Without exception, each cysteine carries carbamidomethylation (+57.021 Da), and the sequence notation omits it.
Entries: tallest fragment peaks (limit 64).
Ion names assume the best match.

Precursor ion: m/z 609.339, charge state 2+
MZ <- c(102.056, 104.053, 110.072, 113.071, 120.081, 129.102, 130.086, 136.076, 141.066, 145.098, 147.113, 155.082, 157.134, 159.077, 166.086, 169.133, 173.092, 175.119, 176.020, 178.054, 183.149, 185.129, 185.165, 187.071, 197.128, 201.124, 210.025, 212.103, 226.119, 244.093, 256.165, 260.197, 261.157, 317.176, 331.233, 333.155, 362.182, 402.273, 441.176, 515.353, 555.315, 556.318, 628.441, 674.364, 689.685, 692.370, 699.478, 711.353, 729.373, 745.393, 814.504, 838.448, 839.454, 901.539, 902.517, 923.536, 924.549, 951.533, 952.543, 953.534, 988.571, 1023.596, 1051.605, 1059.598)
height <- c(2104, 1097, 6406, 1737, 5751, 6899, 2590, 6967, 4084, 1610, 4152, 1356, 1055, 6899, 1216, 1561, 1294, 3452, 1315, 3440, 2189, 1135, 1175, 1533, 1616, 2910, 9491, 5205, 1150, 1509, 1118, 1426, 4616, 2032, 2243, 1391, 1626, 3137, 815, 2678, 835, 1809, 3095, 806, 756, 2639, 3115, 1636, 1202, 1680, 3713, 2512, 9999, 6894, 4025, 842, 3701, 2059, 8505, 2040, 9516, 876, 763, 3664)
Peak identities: y1 = 147.113, y2 = 260.197, y3 = 331.233, y4 = 402.273, y5 = 515.353, y6 = 628.441, y7 = 699.478, y8 = 814.504, y9 = 901.539, y10 = 988.571, y11 = 1059.598, b2 = 159.077, y1-H2O = 129.102, y1-NH3 = 130.086, b2-H2O = 141.066, b3-H2O = 212.103, internal-LAA = 256.165
Proposed peptide: GTASSDALLAAIK (confidence 99%)
Formula: C52H92N14O19; Calculated monoisotopic mass: 1216.6663 Da; Bonds covered: 11 of 12; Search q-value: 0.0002; From protein: Copper chaperone Atox1, putative (ACA1_013670, L8HHA3); Organism: Acanthamoeba castellanii; Precursor neutral mass: 1216.663 Da

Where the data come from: The sample is from Acanthamoeba castellanii str. Neff. Experimental condition: strain: Neff; material: purified mature cyst walls. Digest: trypsin.